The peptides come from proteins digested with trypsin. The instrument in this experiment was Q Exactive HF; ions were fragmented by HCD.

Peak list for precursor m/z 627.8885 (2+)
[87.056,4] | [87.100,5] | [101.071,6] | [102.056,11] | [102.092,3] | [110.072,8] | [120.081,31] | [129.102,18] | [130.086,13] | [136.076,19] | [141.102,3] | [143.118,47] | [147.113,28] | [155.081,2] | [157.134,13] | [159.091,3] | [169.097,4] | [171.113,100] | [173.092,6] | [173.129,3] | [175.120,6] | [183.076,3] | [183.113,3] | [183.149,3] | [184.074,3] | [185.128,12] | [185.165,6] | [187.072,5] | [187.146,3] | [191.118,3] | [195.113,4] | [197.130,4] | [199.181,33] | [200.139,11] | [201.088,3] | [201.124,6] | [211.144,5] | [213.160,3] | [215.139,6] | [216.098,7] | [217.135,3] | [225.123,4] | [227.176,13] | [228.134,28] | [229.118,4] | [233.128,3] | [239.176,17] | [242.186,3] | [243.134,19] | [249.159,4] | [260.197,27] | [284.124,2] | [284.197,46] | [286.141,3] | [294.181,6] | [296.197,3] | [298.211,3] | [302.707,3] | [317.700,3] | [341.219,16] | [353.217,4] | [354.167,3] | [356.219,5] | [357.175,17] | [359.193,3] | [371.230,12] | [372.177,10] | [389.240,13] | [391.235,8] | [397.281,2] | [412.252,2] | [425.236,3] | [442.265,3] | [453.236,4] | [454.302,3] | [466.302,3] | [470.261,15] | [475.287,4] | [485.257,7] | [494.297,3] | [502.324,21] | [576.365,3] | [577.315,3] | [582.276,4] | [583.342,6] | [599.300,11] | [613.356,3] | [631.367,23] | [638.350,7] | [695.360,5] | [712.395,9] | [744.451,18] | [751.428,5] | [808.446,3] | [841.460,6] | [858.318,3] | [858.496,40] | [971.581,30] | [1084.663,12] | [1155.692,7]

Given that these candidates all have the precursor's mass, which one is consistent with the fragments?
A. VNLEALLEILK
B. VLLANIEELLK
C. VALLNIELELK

The answer is C. Matching the b and y ions to the spectrum gives 4 for A, 9 for B and 13 for C.

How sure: 0.99
Identified fragments:
| m/z | ion |
|---|---|
| 147.113 | y(1) |
| 260.197 | y(2) |
| 389.240 | y(3) |
| 502.324 | y(4) |
| 631.367 | y(5) |
| 744.451 | y(6) |
| 858.496 | y(7) |
| 971.581 | y(8) |
| 1084.663 | y(9) |
| 1155.692 | y(10) |
| 171.113 | b(2) |
| 284.197 | b(3) |
| 397.281 | b(4) |
| 129.102 | y(1)-H2O |
| 130.086 | y(1)-NH3 |
| 242.186 | y(2)-H2O |
| 371.230 | y(3)-H2O |
| 613.356 | y(5)-H2O |
| 841.460 | y(7)-NH3 |
| 494.297 | b(5)-NH3 |
| 143.118 | a(2) |
| 157.134 | internal AL-CO |
| 185.128 | internal AL |
| 199.181 | internal LL-CO |
| 200.139 | internal LN-CO |
| 215.139 | internal IE-CO |
| 225.123 | internal IE-H2O |
| 227.176 | internal LL |
| 228.134 | internal LN |
| 243.134 | internal IE |
| 298.211 | internal ALL |
| 341.219 | internal LLN |
| 354.167 | internal ELE-H2O |
| 356.219 | internal IEL |
| 357.175 | internal NIE |
| 372.177 | internal ELE |
| 454.302 | internal LLNI |
| 470.261 | internal LNIE |
| 485.257 | internal IELE |
| 87.056 | immonium N |
| 102.056 | immonium E |